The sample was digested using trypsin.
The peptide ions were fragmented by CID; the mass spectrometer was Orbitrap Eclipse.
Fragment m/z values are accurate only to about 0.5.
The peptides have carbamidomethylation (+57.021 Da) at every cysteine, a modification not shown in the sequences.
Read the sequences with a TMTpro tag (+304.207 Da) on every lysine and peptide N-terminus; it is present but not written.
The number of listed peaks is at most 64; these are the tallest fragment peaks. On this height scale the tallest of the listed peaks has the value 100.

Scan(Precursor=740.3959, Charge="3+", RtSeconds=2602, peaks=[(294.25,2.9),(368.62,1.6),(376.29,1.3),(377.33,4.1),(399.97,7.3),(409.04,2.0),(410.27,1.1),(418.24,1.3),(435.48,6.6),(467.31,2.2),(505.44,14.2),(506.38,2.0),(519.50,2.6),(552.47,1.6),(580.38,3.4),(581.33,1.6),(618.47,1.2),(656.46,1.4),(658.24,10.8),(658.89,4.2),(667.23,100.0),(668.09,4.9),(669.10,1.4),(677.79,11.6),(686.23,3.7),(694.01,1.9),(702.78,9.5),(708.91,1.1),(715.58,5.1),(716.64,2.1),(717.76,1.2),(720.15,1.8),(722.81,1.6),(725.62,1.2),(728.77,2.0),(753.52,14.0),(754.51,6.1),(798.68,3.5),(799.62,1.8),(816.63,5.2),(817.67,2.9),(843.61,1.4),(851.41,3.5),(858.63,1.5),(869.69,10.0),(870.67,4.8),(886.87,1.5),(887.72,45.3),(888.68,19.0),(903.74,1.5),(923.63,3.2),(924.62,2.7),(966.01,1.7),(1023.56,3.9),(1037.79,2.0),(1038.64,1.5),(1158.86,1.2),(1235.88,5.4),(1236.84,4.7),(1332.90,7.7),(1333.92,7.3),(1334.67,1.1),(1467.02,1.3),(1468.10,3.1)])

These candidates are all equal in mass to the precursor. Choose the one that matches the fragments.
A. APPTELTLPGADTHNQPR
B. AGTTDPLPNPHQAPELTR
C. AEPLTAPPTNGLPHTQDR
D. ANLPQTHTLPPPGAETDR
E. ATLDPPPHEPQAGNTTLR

Option C: AEPLTAPPTNGLPHTQDR. b and y ions matched in the spectrum: 3 for A, 5 for B, 20 for C, 2 for D and 3 for E.

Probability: 99%
Peak identities:
mz,ion
377.33,y6^2
505.44,b2
506.38,b2 isotope
658.24,y12-H2O^2
667.23,y12^2
677.79,b11^2
702.78,y13^2
715.58,b4
716.64,b4 isotope
753.52,y6
754.51,y6 isotope
798.68,b5-H2O
799.62,b5-H2O isotope
816.63,b5
817.67,b5 isotope
869.69,b6-H2O
870.67,b6-H2O isotope
887.72,b6
888.68,b6 isotope
923.63,y8
1037.79,y9
1038.64,y9 isotope
1235.88,y11
1236.84,y11 isotope
1332.90,y12
1333.92,y12 isotope